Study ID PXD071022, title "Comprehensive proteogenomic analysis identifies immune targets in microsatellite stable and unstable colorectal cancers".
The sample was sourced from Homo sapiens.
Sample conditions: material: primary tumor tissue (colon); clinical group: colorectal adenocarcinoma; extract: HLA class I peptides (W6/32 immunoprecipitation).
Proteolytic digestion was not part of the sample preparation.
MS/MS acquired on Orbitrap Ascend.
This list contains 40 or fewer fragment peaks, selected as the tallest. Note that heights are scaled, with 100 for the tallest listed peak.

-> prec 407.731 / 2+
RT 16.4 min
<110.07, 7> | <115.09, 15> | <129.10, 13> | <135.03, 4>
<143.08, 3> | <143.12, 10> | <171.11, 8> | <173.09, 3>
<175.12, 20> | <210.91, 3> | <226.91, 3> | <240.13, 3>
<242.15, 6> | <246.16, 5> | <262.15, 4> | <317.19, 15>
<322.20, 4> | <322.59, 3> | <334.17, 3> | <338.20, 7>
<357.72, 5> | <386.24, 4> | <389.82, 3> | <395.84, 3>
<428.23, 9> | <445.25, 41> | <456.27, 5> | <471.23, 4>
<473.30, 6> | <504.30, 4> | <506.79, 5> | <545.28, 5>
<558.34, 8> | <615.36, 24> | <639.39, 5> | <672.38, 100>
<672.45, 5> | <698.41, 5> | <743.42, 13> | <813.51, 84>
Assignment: AAGGIQAAR
ID confidence: confident, 99%
Elemental formula: C33H59N13O11
Cleavages seen: 8 of 8
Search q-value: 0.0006
Organism: Homo sapiens
Measured neutral mass: 813.447 Da
Order not fixed by the main ion series: none
Peak assignments:
a2 115.09
b2 143.08
internal GI-CO 143.12
internal GI 171.11
y1 175.12
internal IQ 242.15
y2 246.16
y3 317.19
y4-NH3 428.23
y4 445.25
y5 558.34
y6 615.36
y7 672.38
y8 743.42